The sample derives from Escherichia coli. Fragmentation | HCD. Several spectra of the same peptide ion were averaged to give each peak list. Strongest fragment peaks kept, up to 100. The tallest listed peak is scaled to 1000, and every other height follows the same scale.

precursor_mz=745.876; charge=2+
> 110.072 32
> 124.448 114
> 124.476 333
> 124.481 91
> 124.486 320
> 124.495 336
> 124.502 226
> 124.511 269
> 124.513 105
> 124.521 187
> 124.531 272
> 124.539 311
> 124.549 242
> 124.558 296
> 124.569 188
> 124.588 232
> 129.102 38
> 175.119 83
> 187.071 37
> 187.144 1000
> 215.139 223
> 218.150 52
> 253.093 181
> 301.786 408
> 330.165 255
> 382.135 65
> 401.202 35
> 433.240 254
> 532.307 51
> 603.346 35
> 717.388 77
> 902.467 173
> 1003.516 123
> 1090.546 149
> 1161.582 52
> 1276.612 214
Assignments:
- y2 +AK, 218.150
- y4 +SQ, 433.240
- y5 +V, 532.307
- y6 +A, 603.346
- y7 +N, 717.388
- y9 +GQ, 902.467
- y10 +T, 1003.516
- y11 +S, 1090.546
- y12 +A, 1161.582
- y13 +D, 1276.612
- b2 +TI, 215.139
- b3 +D, 330.165
- b4 +A, 401.202
- y1-H2O, 129.102
- a2, 187.144
Ranked matches:
1) TIDASTGQNAVSQAK, firm
Modified residues: none; Formula: C60H103N19O25; Intensity explained: 39%; Bond coverage: 10 of 14; Protein: Signal recognition particle receptor FtsY (ftsY, P10121); Order not shown by the fragments: T1-I2, G7-Q8, S12-Q13, A14-K15